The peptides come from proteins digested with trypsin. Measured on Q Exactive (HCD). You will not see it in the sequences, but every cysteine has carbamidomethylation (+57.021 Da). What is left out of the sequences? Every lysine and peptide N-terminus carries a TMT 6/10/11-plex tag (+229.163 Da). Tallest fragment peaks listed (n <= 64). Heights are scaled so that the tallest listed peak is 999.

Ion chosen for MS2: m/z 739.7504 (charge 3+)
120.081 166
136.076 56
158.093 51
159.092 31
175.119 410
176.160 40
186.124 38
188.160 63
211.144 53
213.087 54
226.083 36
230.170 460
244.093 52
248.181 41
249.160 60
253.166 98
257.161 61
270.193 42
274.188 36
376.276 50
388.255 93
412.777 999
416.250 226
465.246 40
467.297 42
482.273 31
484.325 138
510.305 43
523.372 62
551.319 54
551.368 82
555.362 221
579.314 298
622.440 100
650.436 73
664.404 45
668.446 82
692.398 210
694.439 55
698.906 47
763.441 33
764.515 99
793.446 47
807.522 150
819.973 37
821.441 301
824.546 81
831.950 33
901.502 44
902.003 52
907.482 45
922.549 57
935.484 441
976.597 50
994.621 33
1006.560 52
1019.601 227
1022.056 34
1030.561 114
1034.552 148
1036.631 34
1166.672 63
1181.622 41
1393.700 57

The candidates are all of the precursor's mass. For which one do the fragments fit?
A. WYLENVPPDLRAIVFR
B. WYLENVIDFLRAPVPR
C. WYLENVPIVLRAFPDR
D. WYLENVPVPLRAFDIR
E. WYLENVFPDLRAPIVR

It is E, WYLENVFPDLRAPIVR. The b and y ion matches total 12 for A, 13 for B, 12 for C, 12 for D and 19 for E.

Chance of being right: 99%
Fragment matches:
y7++: 412.777
cleaved tag: 230.170
b5+: 935.484
y1+: 175.119
b4+: 821.441
b2+: 579.314
y9-NH3+: 1019.601
b1+: 416.250
y5+: 555.362
b3+: 692.398
F immonium: 120.081
y7-NH3+: 807.522
b6+: 1034.552
y4+: 484.325
a1+: 388.255
y7+: 824.546
y10-NH3+: 1166.672
y2-NH3+: 257.161
y8-NH3+: 922.549
b9+: 1393.700
Y immonium: 136.076
y6-NH3+: 694.439
internal PD: 213.087
a2+: 551.319
internal PI: 211.144
y15++ 13C: 902.003
internal EN: 244.093
a6+: 1006.560
y1-NH3+: 158.093
a4+: 793.446
y12++: 698.906
a3+: 664.404
b13-NH3++: 907.482
y15++: 901.502
y9-NH3++: 510.305
y4-NH3+: 467.297
internal LR: 270.193
b7+: 1181.622
y14++: 819.973
y2+: 274.188
internal EN-H2O: 226.083
y9+: 1036.631
b11++: 831.950
internal PDLR: 482.273
W immonium: 159.092